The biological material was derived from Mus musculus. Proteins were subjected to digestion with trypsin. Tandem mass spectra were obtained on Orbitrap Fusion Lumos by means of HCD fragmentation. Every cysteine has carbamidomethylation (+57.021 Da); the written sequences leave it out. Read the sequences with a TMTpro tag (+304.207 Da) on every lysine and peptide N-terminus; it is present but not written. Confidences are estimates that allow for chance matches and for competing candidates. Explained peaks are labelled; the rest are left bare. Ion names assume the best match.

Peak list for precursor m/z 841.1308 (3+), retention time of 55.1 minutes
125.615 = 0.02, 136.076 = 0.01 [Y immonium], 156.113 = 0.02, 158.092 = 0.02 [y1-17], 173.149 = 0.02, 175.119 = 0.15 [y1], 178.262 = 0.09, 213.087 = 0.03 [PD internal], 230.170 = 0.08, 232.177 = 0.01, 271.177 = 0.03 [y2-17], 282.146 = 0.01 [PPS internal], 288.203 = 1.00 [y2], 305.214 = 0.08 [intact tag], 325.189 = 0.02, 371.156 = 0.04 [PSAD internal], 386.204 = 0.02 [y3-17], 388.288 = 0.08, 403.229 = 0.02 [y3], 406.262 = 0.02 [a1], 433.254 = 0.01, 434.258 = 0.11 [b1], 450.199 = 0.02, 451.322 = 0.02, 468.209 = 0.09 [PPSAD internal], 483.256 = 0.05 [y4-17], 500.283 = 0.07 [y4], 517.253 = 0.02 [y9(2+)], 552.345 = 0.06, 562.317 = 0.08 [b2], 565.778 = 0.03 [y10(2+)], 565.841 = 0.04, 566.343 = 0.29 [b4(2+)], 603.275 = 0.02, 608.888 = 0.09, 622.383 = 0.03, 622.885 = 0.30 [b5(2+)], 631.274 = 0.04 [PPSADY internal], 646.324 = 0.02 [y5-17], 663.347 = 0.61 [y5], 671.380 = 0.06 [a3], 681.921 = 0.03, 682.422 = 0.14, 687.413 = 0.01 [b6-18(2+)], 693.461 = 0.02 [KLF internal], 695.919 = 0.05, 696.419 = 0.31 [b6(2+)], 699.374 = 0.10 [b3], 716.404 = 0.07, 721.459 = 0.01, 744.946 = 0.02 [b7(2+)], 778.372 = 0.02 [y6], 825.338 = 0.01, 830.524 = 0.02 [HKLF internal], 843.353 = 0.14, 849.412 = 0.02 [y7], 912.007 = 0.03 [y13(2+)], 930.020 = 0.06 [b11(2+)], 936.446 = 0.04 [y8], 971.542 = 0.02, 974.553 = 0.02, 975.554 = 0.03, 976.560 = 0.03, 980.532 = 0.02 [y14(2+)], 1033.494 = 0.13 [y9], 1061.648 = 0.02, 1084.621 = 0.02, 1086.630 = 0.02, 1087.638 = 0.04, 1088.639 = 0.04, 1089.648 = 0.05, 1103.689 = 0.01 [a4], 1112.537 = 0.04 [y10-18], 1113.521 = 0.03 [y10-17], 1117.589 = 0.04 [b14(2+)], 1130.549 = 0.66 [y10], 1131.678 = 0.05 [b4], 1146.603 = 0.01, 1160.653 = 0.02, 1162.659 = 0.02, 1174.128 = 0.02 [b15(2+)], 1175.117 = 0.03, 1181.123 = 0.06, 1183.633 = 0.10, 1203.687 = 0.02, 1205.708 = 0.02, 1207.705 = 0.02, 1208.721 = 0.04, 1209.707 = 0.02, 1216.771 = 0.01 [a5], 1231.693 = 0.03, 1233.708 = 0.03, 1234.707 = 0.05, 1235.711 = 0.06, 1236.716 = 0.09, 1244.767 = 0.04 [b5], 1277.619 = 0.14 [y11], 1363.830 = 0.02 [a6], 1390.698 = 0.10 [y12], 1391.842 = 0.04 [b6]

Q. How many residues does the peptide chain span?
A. The peptide has 16 residues.

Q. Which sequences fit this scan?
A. EQHKLFPPSADYPDLR [0.99]